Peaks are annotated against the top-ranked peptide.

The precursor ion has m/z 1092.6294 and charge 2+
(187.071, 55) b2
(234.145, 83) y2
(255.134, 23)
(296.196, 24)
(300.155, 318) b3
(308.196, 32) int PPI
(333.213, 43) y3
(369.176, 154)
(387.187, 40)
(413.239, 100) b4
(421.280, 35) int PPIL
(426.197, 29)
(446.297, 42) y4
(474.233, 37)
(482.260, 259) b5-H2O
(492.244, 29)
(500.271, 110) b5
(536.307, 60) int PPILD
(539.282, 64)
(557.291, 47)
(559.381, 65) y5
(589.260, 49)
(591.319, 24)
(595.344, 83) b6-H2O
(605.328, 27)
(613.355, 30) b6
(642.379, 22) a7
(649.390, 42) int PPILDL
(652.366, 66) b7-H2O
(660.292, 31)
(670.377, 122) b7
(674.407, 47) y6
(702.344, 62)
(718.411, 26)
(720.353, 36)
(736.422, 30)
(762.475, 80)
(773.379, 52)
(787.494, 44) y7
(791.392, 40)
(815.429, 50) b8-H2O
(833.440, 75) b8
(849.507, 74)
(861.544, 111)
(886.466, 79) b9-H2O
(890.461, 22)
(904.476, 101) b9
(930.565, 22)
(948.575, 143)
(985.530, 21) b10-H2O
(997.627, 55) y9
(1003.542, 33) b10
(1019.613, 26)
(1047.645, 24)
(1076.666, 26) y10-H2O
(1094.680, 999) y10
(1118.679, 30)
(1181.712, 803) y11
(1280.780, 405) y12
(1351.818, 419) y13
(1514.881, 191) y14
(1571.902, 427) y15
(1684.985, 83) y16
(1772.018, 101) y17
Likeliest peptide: DALLSLGYAVSPPILDLLVSK (99%)
Mods: none
Formula: C102H170N22O30
Theoretical neutral mass: 2183.2453 Da
Share of listed intensity explained: 80%
Cleavages seen: 17 of 20
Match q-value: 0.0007

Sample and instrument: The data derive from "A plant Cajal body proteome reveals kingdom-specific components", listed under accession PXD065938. organism=Nicotiana benthamiana. Recorded for this sample: material: leaf nuclear fractions and isolated Cajal bodies; extract: fluorescence-activated sorted nuclei and particles, crosslink reversed; method: label-free, Orbitrap Exploris 480, top20 HCD; pooled peak list. Enzymatic digestion was performed using trypsin. The peak lists were processed by MaxQuant, which moves fragments of known charge to their 1+ m/z.